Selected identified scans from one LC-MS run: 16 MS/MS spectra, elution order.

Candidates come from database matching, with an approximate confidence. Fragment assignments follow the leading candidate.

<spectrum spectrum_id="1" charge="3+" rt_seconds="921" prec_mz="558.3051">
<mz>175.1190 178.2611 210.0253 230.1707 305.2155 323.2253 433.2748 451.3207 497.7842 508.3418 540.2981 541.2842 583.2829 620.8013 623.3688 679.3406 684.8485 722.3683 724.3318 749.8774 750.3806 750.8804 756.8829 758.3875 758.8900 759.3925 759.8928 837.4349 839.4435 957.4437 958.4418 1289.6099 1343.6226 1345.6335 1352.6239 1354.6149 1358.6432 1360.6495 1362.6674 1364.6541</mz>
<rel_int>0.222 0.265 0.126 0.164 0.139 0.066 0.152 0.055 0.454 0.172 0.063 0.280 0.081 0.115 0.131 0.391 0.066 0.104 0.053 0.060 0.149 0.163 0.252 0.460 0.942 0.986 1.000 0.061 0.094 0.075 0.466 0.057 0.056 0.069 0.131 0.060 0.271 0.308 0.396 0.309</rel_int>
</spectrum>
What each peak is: {"451.3207": "y1", "508.3418": "y2", "623.3688": "y3", "497.7842": "y6^2", "433.2748": "b1", "679.3406": "b3", "583.2829": "b7^2", "305.2155": "cleaved tag"}
Peptide call: [+304.2071]-QMDTNRDGK[+304.2071], probability 0.99
Molecular formula: C56[13C]14H119N17[15N]4O23S | Share of listed intensity explained: 17% | Protein match: Neurocalcin-delta (Ncald, Q91X97) | Protein's organism: Mus musculus

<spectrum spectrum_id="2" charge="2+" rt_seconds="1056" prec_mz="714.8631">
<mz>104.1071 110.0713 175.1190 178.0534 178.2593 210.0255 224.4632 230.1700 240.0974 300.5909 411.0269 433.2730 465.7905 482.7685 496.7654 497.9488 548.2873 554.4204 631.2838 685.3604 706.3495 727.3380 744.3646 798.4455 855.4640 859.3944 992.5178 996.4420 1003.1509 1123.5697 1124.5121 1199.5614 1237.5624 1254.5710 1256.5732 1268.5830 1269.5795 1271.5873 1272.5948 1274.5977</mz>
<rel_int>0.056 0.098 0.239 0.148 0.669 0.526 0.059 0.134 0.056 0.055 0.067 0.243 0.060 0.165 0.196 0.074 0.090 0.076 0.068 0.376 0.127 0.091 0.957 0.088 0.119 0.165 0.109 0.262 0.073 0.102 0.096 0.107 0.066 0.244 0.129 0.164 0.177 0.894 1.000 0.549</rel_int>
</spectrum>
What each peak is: {"175.1190": "y1", "631.2838": "y5", "744.3646": "y6", "859.3944": "y7", "996.4420": "y8", "433.2730": "b1", "685.3604": "b3", "798.4455": "b4", "855.4640": "b5", "992.5178": "b6", "496.7654": "b6^2", "1123.5697": "b7", "727.3380": "y6-NH3", "1237.5624": "b8-NH3", "706.3495": "p-NH3^2", "110.0713": "immonium H"}
Peptide call: [+304.2071]-QHDLGHMMR, probability 0.99
Molecular formula: C53[13C]7H98N18[15N]2O16S2 | Share of listed intensity explained: 37% | Protein match: Fibronectin (Fn1, P11276) | Protein's organism: Mus musculus

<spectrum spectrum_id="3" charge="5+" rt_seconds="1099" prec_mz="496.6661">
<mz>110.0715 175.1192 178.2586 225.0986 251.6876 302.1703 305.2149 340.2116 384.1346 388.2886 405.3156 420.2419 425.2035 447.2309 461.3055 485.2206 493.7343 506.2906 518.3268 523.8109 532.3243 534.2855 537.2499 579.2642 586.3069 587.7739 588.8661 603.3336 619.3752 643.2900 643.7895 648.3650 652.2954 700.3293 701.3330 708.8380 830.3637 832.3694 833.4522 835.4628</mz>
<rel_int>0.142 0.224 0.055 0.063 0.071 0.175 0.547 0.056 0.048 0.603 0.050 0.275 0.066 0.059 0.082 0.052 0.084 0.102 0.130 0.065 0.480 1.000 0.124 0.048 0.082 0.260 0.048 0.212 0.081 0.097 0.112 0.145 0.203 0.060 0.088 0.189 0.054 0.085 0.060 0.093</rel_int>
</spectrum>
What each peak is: {"175.1192": "y1", "603.3336": "y5", "302.1703": "y5^2", "425.2035": "y7^2", "493.7343": "y8^2", "537.2499": "y9^2", "587.7739": "y10^2", "652.2954": "y11^2", "708.8380": "y12^2", "420.2419": "b1", "534.2855": "b2", "532.3243": "b4^2", "588.8661": "b5^2", "586.3069": "y5-NH3", "701.3330": "y6-NH3", "832.3694": "y7-NH3", "485.2206": "y8-NH3^2", "579.2642": "y10-NH3^2", "643.2900": "y11-H2O^2", "700.3293": "y12-NH3^2", "523.8109": "b4-NH3^2", "506.2906": "a2", "225.0986": "internal SH", "384.1346": "internal HMD", "110.0715": "immonium H", "305.2149": "cleaved tag", "643.7895": "y11-H2O^2 13C"}
Peptide call: [+304.2071]-DNPK[+304.2071]IETSHMDGTNRR, probability 0.99
Molecular formula: C90[13C]14H173N29[15N]4O34S | Share of listed intensity explained: 76% | Protein match: Nidogen-1 (Nid1, P10493) | Protein's organism: Mus musculus

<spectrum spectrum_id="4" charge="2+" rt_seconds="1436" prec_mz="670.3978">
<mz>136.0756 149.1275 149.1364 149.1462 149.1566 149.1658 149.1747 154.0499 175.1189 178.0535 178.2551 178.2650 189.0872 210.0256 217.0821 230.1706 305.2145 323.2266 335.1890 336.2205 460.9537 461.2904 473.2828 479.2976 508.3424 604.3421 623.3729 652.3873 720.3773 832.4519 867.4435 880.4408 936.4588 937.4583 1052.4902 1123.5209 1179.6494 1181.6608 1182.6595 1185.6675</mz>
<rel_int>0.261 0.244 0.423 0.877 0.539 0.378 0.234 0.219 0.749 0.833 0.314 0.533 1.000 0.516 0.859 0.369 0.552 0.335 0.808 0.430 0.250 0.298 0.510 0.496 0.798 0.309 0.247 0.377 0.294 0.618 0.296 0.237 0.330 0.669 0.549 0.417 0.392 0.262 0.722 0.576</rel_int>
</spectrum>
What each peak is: {"508.3424": "y2", "623.3729": "y3", "604.3421": "b3", "832.4519": "b5", "305.2145": "cleaved tag"}
Peptide call: [+304.2071]-ANNIDGK[+304.2071], probability 0.90
Molecular formula: C45[13C]14H100N12[15N]4O18 | Share of listed intensity explained: 13% | Protein match: WD repeat, SAM and U-box domain-containing protein 1 (Wdsub1, Q9D0I6) | Protein's organism: Mus musculus

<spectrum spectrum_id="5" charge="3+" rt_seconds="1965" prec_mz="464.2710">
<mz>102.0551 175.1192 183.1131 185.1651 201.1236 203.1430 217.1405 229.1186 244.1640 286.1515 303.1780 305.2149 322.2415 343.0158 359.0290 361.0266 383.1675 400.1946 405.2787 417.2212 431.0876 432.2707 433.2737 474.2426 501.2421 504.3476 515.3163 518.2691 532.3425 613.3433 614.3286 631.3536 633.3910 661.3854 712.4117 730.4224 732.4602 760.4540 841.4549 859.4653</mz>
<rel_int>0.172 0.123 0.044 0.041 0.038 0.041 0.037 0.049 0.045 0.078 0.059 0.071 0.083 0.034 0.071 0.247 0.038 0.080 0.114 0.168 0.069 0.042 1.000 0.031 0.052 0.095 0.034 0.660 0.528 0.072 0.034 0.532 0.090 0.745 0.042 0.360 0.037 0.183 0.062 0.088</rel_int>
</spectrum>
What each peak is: {"175.1192": "y1", "303.1780": "y2", "417.2212": "y3", "518.2691": "y4", "631.3536": "y5", "730.4224": "y6", "859.4653": "y7", "433.2737": "b1", "532.3425": "b2", "661.3854": "b3", "760.4540": "b4", "286.1515": "y2-NH3", "400.1946": "y3-NH3", "501.2421": "y4-NH3", "613.3433": "y5-H2O", "614.3286": "y5-NH3", "712.4117": "y6-H2O", "841.4549": "y7-H2O", "515.3163": "b2-NH3", "405.2787": "a1", "504.3476": "a2", "633.3910": "a3", "732.4602": "a4", "201.1236": "internal VE-CO", "229.1186": "internal VE", "102.0551": "immonium E", "305.2149": "cleaved tag"}
Peptide call: [+304.2071]-QVEVLTNQR, probability 0.99
Molecular formula: C53[13C]7H104N16[15N]2O19 | Share of listed intensity explained: 87% | Protein match: Desmin (Des, P31001) | Protein's organism: Mus musculus

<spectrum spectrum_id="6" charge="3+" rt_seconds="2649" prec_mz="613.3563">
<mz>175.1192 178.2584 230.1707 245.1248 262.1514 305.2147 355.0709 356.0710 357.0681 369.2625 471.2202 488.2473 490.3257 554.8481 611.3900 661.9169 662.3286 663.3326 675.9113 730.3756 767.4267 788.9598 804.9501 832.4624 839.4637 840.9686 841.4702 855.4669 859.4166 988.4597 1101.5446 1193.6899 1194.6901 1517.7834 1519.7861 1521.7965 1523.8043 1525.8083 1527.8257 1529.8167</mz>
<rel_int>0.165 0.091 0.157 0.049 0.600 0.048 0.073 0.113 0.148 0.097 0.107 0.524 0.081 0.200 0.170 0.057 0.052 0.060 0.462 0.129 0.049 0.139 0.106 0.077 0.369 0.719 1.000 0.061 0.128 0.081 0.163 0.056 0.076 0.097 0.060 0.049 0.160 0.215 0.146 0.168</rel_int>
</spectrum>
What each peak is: {"175.1192": "y1", "262.1514": "y2", "488.2473": "y4", "730.3756": "y6", "859.4166": "y7", "988.4597": "y8", "1101.5446": "y9", "369.2625": "b1^2", "490.3257": "b3^2", "554.8481": "b4^2", "611.3900": "b5^2", "675.9113": "b6^2", "788.9598": "b8^2", "245.1248": "y2-NH3", "471.2202": "y4-NH3", "305.2147": "cleaved tag"}
Peptide call: [+304.2071]-K[+304.2071]LEELEPESR, probability 0.99
Molecular formula: C68[13C]14H138N16[15N]4O26 | Share of listed intensity explained: 43% | Protein match: Large ribosomal subunit protein mL54 (Mrpl54, Q9CPW3) | Protein's organism: Mus musculus

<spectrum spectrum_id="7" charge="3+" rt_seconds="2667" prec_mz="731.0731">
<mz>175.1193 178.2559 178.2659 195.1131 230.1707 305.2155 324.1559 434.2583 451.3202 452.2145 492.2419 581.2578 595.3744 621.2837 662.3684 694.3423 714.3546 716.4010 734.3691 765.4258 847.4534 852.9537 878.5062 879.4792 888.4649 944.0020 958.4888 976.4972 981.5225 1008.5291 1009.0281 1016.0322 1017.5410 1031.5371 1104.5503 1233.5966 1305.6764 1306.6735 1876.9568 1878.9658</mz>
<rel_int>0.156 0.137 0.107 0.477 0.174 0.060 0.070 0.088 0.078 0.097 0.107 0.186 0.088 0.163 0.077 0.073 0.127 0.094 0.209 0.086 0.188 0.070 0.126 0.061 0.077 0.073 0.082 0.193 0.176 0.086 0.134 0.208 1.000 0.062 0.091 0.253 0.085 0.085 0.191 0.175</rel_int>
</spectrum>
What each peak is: {"451.3202": "y1", "595.3744": "y3", "878.5062": "y5", "765.4258": "y11^2", "879.4792": "y13^2", "434.2583": "b1", "662.3684": "b3", "305.2155": "cleaved tag"}
Peptide call: [+304.2071]-EVEERPAPTPWGSK[+304.2071], probability 0.90
Molecular formula: C86[13C]14H157N21[15N]4O29 | Share of listed intensity explained: 11%

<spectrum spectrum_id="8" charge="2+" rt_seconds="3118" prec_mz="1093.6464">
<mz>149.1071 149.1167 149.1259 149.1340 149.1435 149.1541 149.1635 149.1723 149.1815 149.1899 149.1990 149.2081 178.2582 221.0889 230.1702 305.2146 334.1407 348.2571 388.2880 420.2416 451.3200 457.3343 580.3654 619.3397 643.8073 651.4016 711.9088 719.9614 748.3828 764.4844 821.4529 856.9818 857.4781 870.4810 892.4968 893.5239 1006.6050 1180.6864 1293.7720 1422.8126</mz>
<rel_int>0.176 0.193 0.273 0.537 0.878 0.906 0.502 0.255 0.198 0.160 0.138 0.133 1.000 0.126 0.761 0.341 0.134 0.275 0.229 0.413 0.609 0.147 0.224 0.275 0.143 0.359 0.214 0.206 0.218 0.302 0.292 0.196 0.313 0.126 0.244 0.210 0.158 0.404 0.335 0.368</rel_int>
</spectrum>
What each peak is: {"451.3200": "y1", "580.3654": "y2", "651.4016": "y3", "764.4844": "y4", "893.5239": "y5", "1006.6050": "y6", "719.9614": "y7^2", "420.2416": "b1", "619.3397": "b3", "748.3828": "b4", "1180.6864": "b5", "1293.7720": "b6", "1422.8126": "b7", "711.9088": "b7^2", "305.2146": "cleaved tag"}
Peptide call: [+304.2071]-DAQEK[+304.2071]LELAEK[+304.2071], probability 0.99
Molecular formula: C78[13C]21H167N17[15N]6O30 | Share of listed intensity explained: 36%

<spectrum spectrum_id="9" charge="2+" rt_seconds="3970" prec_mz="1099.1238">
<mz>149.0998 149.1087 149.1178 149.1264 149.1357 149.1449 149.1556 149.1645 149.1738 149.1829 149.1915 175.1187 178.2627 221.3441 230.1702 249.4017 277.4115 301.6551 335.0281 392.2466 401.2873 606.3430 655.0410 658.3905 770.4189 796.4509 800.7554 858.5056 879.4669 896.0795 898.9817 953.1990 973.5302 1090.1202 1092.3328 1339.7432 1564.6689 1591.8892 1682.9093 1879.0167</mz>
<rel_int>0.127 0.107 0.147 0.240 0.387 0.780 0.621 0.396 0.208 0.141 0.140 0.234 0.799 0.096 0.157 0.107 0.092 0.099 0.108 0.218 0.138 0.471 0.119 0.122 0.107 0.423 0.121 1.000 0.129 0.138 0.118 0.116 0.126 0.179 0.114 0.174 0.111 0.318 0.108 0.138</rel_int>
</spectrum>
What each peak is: {"175.1187": "y1", "401.2873": "y3", "658.3905": "y5", "858.5056": "y7", "973.5302": "y8", "1591.8892": "y11", "796.4509": "y11^2", "392.2466": "b1", "606.3430": "b3", "1339.7432": "b7", "898.9817": "b11^2", "1090.1202": "p-H2O^2"}
Peptide call: [+304.2071]-SVDGK[+304.2071]EDSIQELLR, probability 0.99
Molecular formula: C82[13C]14H163N21[15N]4O32 | Share of listed intensity explained: 37% | Protein match: Inhibitor of carbonic anhydrase (Inhca, Q9DBD0) | Protein's organism: Mus musculus

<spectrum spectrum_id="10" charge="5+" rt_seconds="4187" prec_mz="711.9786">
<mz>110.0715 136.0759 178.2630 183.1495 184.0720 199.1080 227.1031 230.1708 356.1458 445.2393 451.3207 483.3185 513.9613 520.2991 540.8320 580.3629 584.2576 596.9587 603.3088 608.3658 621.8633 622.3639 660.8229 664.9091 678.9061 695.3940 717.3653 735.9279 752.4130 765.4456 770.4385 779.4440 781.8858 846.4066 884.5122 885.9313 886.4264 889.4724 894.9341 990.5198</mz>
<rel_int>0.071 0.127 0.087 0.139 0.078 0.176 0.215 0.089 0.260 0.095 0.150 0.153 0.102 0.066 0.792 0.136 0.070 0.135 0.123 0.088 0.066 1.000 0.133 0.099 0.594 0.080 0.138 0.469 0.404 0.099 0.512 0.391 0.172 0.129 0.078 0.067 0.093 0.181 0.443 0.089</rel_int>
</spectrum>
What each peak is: {"451.3207": "y1", "580.3629": "y2", "695.3940": "y3", "752.4130": "y4", "889.4724": "y5", "445.2393": "y5^2", "990.5198": "y6", "603.3088": "y8^2", "660.8229": "y9^2", "717.3653": "y10^2", "781.8858": "y11^2", "846.4066": "y12^2", "894.9341": "y13^2", "596.9587": "y13^3", "483.3185": "b3^2", "540.8320": "b4^2", "622.3639": "b5^2", "678.9061": "b6^2", "735.9279": "b7^2", "779.4440": "b8^2", "884.5122": "b10^2", "885.9313": "y13-H2O^2", "886.4264": "y13-NH3^2", "770.4385": "b8-H2O^2", "199.1080": "internal PE-CO", "227.1031": "internal PE", "356.1458": "internal PEE", "584.2576": "internal PEEID", "110.0715": "immonium H", "136.0759": "immonium Y"}
Peptide call: [+304.2071]-K[+304.2071]LDDYLNSPLPEEIDTNTHGDEK[+304.2071], probability 0.99
Molecular formula: C137[13C]21H250N32[15N]6O53 | Share of listed intensity explained: 89% | Protein match: Chloride intracellular channel protein 5 (Clic5, Q8BXK9) | Protein's organism: Mus musculus

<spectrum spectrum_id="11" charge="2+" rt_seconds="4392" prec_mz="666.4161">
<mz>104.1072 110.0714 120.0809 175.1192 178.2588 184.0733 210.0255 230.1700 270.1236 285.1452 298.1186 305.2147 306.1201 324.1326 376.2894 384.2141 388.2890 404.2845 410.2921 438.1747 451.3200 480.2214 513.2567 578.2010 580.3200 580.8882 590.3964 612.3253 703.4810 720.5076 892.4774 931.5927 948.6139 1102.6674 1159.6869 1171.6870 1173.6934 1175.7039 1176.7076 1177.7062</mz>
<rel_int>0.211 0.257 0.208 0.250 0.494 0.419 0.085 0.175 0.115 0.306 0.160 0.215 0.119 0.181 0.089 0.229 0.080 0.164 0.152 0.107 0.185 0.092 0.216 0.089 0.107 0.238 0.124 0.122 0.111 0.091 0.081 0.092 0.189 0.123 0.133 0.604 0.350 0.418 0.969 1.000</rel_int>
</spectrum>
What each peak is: {"175.1192": "y1", "720.5076": "y3", "410.2921": "y4^2", "948.6139": "y5", "580.8882": "y7^2", "285.1452": "b2", "384.2141": "b3", "513.2567": "b4", "612.3253": "b5", "590.3964": "y2-NH3", "703.4810": "y3-NH3", "931.5927": "y5-NH3", "305.2147": "cleaved tag"}
Peptide call: [+42.0106]-ELVEVLK[+304.2071]R, probability 0.99
Molecular formula: C54[13C]7H107N13[15N]2O17 | Share of listed intensity explained: 25% | Protein match: NADH dehydrogenase [ubiquinone] 1 alpha subcomplex subunit 12 (Ndufa12, Q7TMF3) | Protein's organism: Mus musculus

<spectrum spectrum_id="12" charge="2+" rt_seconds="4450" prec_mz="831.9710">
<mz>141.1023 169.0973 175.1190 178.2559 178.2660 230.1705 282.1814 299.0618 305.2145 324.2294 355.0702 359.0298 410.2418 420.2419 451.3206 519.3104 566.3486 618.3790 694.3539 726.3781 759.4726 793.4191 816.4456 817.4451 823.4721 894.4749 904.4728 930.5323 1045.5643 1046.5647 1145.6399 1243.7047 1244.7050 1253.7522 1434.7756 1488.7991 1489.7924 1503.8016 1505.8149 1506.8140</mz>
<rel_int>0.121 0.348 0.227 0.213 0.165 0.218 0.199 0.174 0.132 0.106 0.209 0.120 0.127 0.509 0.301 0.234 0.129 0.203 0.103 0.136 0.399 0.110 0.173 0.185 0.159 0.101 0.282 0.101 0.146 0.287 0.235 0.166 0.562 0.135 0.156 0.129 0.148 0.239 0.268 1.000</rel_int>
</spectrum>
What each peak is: {"175.1190": "y1", "759.4726": "y7", "1045.5643": "y10", "1243.7047": "y12", "420.2419": "b1", "519.3104": "b2", "618.3790": "b3", "904.4728": "b6", "305.2145": "cleaved tag"}
Peptide call: [+304.2071]-DVVGNDVATILSR, probability 0.90
Molecular formula: C65[13C]7H124N18[15N]2O24 | Share of listed intensity explained: 26% | Protein match: Actin-binding protein WASF2 (Wasf2, Q8BH43) | Protein's organism: Mus musculus
Likely co-fragmented peptide: [+304.2071]-TAGC[+57.0215]VTGGEEIYLLC[+57.0215]DK[+304.2071] (3+, m/z 832.11): y1 451.3206, y2 566.3486, b4 694.3539, y3 726.3781, b5 793.4191, b6 894.4749

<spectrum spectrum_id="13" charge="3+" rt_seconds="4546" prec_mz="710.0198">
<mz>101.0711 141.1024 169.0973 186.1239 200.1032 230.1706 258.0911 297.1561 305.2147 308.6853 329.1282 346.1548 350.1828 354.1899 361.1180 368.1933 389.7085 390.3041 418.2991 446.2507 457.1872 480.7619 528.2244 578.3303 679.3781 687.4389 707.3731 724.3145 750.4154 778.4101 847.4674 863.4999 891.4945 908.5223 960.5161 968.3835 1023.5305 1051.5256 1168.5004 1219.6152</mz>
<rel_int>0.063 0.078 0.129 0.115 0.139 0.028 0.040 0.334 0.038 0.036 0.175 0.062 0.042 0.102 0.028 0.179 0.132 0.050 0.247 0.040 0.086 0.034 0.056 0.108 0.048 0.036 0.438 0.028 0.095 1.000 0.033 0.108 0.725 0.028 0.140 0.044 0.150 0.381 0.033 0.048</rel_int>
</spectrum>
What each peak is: {"724.3145": "y6", "968.3835": "y8", "1168.5004": "y10", "418.2991": "b1", "687.4389": "b4", "847.4674": "b5", "390.3041": "a1", "305.2147": "cleaved tag"}
Peptide call: [+304.2071]-IPTAC[+57.0215]ITVEDAEMMSR, probability 0.90
Molecular formula: C82[13C]7H151N21[15N]2O30S3 | Share of listed intensity explained: 9% | Protein match: Carboxypeptidase Q (Cpq, Q9WVJ3) | Protein's organism: Mus musculus

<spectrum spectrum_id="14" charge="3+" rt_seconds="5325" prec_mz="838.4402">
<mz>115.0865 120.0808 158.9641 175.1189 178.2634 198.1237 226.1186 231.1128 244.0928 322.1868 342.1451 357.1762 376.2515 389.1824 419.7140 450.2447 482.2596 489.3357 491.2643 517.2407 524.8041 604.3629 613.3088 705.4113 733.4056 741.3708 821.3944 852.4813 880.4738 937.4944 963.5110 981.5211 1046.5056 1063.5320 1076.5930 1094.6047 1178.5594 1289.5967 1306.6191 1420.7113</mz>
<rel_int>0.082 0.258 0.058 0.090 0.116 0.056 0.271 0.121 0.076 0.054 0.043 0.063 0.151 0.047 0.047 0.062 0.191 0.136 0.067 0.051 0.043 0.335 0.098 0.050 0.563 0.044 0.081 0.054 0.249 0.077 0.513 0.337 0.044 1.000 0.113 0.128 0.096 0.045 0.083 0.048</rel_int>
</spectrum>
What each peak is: {"175.1189": "y1", "322.1868": "y2", "450.2447": "y3", "613.3088": "y4", "741.3708": "y5", "419.7140": "y6^2", "1063.5320": "y8", "1178.5594": "y9", "1306.6191": "y10", "376.2515": "b1", "489.3357": "b2", "604.3629": "b3", "733.4056": "b4", "880.4738": "b5", "981.5211": "b6", "1094.6047": "b7", "821.3944": "y6-NH3", "1046.5056": "y8-NH3", "1289.5967": "y10-NH3", "963.5110": "b6-H2O", "1076.5930": "b7-H2O", "705.4113": "a4", "852.4813": "a5", "198.1237": "internal PQ-CO", "226.1186": "internal PQ", "244.0928": "internal QD", "357.1762": "internal IQD", "389.1824": "internal PQY", "517.2407": "internal QPQY", "120.0808": "immonium F"}
Peptide call: [+304.2071]-ALDEFTIIQDPQPQYQFR, probability 0.99
Molecular formula: C109[13C]7H174N26[15N]2O34 | Share of listed intensity explained: 86%

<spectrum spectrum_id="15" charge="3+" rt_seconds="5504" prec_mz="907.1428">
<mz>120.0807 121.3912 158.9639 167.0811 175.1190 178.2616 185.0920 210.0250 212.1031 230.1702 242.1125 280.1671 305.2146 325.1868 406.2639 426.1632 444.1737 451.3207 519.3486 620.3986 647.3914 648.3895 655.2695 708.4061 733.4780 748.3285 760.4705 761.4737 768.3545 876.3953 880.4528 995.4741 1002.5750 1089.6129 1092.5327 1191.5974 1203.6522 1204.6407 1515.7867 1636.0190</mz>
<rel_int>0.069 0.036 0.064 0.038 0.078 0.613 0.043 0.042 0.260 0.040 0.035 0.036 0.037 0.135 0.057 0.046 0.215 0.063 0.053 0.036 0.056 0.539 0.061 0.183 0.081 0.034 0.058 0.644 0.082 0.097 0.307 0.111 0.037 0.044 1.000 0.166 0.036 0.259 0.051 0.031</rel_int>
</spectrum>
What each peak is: {"175.1190": "y1", "708.4061": "y6", "880.4528": "y8", "995.4741": "y9", "1092.5327": "y10", "1191.5974": "y11", "1515.7867": "y14", "406.2639": "b1", "519.3486": "b2", "648.3895": "b3", "761.4737": "b4", "1002.5750": "b7", "1089.6129": "b8", "1204.6407": "b9", "620.3986": "a3", "733.4780": "a4", "212.1031": "internal PN", "242.1125": "internal PGS", "325.1868": "internal PNI", "444.1737": "internal PGSSD", "120.0807": "immonium F", "305.2146": "cleaved tag"}
Peptide call: [+304.2071]-TLEIPGSSDPNIVPDGDFSSLVR, probability 0.99
Molecular formula: C113[13C]7H192N28[15N]2O41 | Share of listed intensity explained: 75% | Protein match: Complement C4-B (C4b, P01029) | Protein's organism: Mus musculus

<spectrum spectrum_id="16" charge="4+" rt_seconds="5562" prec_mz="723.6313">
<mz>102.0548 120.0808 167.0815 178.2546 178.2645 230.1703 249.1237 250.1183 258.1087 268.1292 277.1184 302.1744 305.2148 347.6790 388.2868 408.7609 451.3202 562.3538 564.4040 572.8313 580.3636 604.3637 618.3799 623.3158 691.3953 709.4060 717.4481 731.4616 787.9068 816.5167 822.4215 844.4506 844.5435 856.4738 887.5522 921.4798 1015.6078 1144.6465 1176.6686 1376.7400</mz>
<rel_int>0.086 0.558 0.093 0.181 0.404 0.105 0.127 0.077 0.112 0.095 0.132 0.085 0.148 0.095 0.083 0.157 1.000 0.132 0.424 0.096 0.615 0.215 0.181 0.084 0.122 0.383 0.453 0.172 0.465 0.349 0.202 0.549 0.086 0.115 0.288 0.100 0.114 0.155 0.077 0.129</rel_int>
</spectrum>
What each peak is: {"451.3202": "y1", "564.4040": "y2", "623.3158": "b3", "921.4798": "b6", "102.0548": "immonium E", "120.0808": "immonium F", "305.2148": "cleaved tag"}
Peptide call: [+304.2071]-GTC[+57.0215]AQVC[+57.0215]STPQFEELESVLK[+304.2071], probability 0.90
Molecular formula: C112[13C]14H205N27[15N]4O41S2 | Share of listed intensity explained: 27%

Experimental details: The material is from Mus musculus. Conditions of this sample: material: heart. Proteins were digested with trypsin. The measurements used Orbitrap Fusion Lumos as the mass spectrometer and HCD for fragmentation.